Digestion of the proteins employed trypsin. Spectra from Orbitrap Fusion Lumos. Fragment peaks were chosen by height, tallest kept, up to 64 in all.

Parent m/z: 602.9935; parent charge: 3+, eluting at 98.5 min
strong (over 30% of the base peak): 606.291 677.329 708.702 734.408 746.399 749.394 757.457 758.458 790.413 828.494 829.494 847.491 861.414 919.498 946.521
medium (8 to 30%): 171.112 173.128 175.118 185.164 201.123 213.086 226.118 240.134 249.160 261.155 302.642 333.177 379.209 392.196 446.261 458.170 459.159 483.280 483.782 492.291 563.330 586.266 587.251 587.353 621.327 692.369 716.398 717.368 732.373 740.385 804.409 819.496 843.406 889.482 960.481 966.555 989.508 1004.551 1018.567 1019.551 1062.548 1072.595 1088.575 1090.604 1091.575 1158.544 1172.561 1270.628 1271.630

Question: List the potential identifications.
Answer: KLYESLLVGSLPDMNK (confidence 99%)

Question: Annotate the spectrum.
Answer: 261.155: y(2), 392.196: y(3), 302.642: y(5)++, 861.414: y(8), 960.481: y(9), 621.327: b(5), 734.408: b(6), 847.491: b(7), 586.266: y(5)-H2O, 587.251: y(5)-NH3, 843.406: y(8)-H2O, 716.398: b(6)-H2O, 1072.595: b(10)-H2O, 819.496: a(7), 458.170: internal-PDMN
Probable co-eluting peptide: VAHALAEGLGVIAC[Carbamidomethyl]IGEK, 3+, precursor 603.33. Ions: 171.112: b(2), 333.177: y(3), 379.209: b(4), 446.261: y(4), 492.291: b(5), 563.330: b(6), 606.291: y(5), 677.329: y(6), 692.369: b(7), 749.394: b(8), 790.413: y(7), 889.482: y(8), 919.498: b(10), 1018.567: b(11)